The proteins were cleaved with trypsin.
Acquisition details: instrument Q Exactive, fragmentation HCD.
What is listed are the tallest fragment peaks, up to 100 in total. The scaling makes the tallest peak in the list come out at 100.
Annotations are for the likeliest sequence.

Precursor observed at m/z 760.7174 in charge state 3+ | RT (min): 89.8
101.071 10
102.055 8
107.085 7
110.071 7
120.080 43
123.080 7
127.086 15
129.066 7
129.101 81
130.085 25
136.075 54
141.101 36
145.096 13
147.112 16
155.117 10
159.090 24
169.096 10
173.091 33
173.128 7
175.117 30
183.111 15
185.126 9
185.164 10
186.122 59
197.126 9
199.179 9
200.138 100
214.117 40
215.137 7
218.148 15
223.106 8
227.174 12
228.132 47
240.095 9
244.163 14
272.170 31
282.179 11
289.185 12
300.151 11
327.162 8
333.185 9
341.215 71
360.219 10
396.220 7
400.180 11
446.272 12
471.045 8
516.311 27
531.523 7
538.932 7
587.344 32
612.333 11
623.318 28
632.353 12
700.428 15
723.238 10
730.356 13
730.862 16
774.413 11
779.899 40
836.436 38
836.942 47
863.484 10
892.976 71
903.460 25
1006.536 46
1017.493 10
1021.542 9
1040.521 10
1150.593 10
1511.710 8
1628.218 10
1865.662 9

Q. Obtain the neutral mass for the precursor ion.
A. 2279.130 Da = 3 × (m/z − 1.00728).

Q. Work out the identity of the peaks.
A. 101.071 immonium Q, 102.055 immonium E, 120.080 immonium F, 129.101 y1-H2O, 130.085 y1-NH3, 136.075 immonium Y, 145.096 y3 2+, 147.112 y1, 186.122 a2, 200.138 y2-H2O, 214.117 b2, 218.148 y2, 228.132 AGV internal, 289.185 y3, 300.151 ADL internal, 341.215 LAGV internal, 360.219 y4, 400.180 b4, 516.311 y6, 587.344 y7, 612.333 b6, 700.428 y8, 1150.593 y12

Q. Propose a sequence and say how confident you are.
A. NVADLVFNEQEASYLAGVAAAK - 99%

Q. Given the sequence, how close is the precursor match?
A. The deviation from the calculated m/z of 760.7217 is -5.7 ppm.

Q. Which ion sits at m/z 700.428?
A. Assignment for m/z 700.428: y8, i.e. the last 8 residues (LAGVAAAK), charge 1+.

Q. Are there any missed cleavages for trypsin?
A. Missed sites: 0.

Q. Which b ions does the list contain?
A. b2, b4 and b6.